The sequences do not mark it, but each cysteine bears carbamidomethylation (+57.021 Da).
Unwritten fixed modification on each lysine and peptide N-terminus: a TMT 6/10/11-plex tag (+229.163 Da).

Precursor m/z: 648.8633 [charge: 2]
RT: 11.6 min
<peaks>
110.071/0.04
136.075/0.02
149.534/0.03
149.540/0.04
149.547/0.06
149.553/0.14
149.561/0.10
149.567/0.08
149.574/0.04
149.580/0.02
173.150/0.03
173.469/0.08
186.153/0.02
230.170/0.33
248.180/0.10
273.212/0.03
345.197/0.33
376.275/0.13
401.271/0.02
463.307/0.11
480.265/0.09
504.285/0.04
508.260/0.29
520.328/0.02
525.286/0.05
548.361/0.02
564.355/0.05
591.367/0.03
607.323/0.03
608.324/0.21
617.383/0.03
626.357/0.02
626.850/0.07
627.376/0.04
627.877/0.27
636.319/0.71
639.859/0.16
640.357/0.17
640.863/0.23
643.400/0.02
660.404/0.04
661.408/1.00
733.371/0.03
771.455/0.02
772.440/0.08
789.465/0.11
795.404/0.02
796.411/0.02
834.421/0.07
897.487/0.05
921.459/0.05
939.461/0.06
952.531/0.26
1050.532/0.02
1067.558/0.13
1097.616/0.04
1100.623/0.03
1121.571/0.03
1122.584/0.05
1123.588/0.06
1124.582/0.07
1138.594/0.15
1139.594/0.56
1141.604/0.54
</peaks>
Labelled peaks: [(376.275, "y1 +K"), (463.307, "y2 +S"), (564.355, "y3 +T"), (661.408, "y4 +P"), (789.465, "y5 +Q"), (952.531, "y6 +Y"), (345.197, "b1 +D"), (508.260, "b2 +Y"), (636.319, "b3 +Q"), (733.371, "b4 +P"), (834.421, "b5 +T"), (921.459, "b6 +S"), (643.400, "y4-H2O"), (771.455, "y5-H2O"), (772.440, "y5-NH3"), (480.265, "a2"), (608.324, "a3"), (639.859, "prec-H2O++"), (136.075, "immonium Y"), (230.170, "whole tag"), (640.357, "prec-H2O++ M+1"), (640.863, "prec-H2O++ M+2")]
Proposed peptides:
#1 DYQPTSK (prob. 99%)
Modifications: only the fixed ones
Elemental formula: C52[13C]8H95N11[15N]2O18
Theoretical neutral mass: 1295.7127 Da
Mass error: -0.5 ppm
Intensity explained: 57%
Bonds covered: 6 of 6
Protein's organism: Chaetomium thermophilum
Measured neutral mass: 1295.712 Da

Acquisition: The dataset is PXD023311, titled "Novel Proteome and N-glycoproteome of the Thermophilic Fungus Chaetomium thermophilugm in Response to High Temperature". Sample: Thermochaetoides thermophila. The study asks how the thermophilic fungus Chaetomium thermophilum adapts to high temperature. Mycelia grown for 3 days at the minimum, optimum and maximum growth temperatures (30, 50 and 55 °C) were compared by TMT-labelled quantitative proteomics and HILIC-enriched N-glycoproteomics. The sample: strain: CGMCC 3.17990; material: mycelium; medium: CCM medium; time: 3 days growth; temperature: 30, 50 and 55 °C mixed in one TMT set; fraction: 15. Cleaved with trypsin. The instrument was Q Exactive Plus, and the fragmentation method was HCD.